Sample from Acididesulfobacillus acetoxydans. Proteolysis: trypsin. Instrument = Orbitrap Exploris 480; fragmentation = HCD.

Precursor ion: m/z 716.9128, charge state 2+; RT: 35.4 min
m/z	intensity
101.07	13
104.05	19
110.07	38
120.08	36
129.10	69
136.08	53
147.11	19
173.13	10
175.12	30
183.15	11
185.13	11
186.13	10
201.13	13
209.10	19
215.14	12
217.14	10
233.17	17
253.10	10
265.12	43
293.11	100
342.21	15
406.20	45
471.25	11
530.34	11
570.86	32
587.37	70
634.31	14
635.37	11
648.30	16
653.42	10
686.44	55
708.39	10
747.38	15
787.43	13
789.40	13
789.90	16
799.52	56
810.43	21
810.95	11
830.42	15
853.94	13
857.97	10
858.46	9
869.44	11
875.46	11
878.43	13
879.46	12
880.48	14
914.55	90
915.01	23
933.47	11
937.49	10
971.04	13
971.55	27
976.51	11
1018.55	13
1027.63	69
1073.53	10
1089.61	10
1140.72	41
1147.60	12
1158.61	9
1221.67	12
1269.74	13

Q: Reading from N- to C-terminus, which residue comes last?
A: Lysine (K)

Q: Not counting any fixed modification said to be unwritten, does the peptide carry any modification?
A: No.

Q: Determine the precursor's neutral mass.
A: Multiplying (m/z − 1.00728) by 2 gives a neutral mass of 1431.811 Da.

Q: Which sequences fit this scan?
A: YELLDLVGLNRK [0.99]

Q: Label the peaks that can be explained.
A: 129.10 [y1-H2O], 136.08 [imm Y], 147.11 [y1], 265.12 [a2], 293.11 [b2], 342.21 [internal LLD], 406.20 [b3], 530.34 [y4], 570.86 [y10++], 587.37 [y5], 634.31 [b5], 635.37 [y11++], 686.44 [y6], 708.39 [prec-NH3++], 747.38 [b6], 799.52 [y7], 914.55 [y8], 1027.63 [y9], 1140.72 [y10], 1269.74 [y11]

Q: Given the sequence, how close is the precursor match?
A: The theoretical value, m/z 716.9116, yields a relative error of +1.7 ppm.

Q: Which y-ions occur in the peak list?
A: y1, y4, y5, y6, y7, y8, y9, y10 and y11.